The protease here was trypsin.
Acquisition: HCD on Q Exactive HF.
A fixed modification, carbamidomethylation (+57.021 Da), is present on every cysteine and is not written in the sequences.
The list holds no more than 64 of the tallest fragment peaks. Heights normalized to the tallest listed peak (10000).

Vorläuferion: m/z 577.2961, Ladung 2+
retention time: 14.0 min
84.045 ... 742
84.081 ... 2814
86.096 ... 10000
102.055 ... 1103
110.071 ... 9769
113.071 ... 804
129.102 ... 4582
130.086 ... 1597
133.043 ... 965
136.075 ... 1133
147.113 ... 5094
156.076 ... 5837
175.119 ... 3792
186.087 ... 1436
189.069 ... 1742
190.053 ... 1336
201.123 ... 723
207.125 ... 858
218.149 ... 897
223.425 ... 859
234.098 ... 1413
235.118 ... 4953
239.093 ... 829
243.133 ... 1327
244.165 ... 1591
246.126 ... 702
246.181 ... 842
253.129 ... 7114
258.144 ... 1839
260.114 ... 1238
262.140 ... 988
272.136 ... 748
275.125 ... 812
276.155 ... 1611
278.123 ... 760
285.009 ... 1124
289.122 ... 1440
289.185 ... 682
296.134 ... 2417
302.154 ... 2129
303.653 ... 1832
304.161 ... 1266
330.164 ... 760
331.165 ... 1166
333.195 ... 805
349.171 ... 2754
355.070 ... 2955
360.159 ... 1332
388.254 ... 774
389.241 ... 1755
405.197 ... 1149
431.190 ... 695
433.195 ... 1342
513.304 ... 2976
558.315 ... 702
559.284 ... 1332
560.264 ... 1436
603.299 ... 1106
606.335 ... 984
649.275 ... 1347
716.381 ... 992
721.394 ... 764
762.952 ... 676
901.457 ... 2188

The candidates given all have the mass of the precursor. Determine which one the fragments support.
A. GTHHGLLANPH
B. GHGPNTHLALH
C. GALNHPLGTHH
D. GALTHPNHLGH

Chosen: A (GTHHGLLANPH).

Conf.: 0.98
Matched peaks: 86.096 = Imm-L/I | 110.071 = Imm-H | 156.076 = y_1+ | 235.118 = y_2-H2O+ | 253.129 = y_2+ | 276.155 = y_5++ | 278.123 = b_3-H2O+ | 296.134 = b_3+ | 302.154 = b_6++ | 405.197 = a_4+ | 433.195 = b_4+ | 603.299 = b_6+ | 716.381 = b_7+ | 721.394 = y_7+ | 901.457 = b_9+